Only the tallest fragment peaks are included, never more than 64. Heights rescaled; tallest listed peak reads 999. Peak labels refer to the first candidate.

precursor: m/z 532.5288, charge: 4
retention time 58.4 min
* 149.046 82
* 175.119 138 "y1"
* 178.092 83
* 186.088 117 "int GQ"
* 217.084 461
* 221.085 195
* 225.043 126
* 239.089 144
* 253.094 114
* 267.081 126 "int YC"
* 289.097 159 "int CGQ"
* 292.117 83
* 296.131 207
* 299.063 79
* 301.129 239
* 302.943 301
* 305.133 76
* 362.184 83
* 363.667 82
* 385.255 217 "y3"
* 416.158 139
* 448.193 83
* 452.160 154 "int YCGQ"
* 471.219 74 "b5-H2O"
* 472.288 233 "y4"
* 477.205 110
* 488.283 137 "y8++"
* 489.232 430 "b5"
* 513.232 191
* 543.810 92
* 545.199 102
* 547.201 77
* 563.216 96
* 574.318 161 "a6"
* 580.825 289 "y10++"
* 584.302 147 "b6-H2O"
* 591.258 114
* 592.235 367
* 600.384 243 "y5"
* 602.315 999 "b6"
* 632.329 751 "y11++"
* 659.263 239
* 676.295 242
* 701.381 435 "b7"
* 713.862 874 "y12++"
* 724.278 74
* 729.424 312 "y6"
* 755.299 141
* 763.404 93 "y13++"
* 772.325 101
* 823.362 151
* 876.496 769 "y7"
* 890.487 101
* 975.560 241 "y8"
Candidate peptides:
* KSSGEIVYCGQVFEKSPLR 99%
Mods: none | Formula: C94H151N25O29S | Precursor mass error: +1.4 ppm | Explained intensity: 60% | Protein: Large ribosomal subunit protein eL20 (RPL18A, Q02543) | Protein positions: 56-74

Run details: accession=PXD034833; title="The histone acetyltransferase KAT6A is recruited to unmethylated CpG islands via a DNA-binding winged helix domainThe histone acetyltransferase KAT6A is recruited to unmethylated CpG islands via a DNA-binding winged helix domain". The specimen is from Homo sapiens. Recorded for this sample: strain: HEK293; material: cells; extract: FLAG immunoprecipitation. Proteolysis: trypsin. The instrument was Q Exactive HF, and the fragmentation method was HCD.